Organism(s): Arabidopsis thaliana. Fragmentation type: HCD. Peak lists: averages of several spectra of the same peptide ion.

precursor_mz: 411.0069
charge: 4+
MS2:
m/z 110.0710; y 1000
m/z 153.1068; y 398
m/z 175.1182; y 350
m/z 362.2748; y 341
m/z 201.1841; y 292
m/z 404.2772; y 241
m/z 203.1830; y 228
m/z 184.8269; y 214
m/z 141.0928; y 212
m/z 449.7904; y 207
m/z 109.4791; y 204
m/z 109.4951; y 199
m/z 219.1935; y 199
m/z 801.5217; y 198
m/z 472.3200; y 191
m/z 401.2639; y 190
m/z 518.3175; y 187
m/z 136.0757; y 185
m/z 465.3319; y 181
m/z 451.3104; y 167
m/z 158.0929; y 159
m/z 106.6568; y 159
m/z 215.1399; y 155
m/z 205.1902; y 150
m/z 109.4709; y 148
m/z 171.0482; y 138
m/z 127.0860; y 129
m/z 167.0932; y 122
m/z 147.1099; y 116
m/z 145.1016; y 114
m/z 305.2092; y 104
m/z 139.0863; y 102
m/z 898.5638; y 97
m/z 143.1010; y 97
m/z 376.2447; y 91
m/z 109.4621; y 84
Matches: {"(itraq8)-VNAGPPPPK(itraq8)R": "99%"}
Modifications: an iTRAQ 8-plex tag on the N-terminus and an iTRAQ 8-plex tag on K9; Formula: C60[13C]14H125N21[15N]2O18; Calculated mass: 1639.9983 Da; Matched intensity: 24%; Cleavages seen: 5 of 9; Order not fixed by the main ion series: A3-P5, P7-K9
Assignments: 158.09 = y1-17, 175.12 = y1, 305.21 = whole tag, 401.26 = y4(2+), 404.28 = b1, 449.79 = y5(2+), 518.32 = b2, 801.52 = y4, 898.56 = y5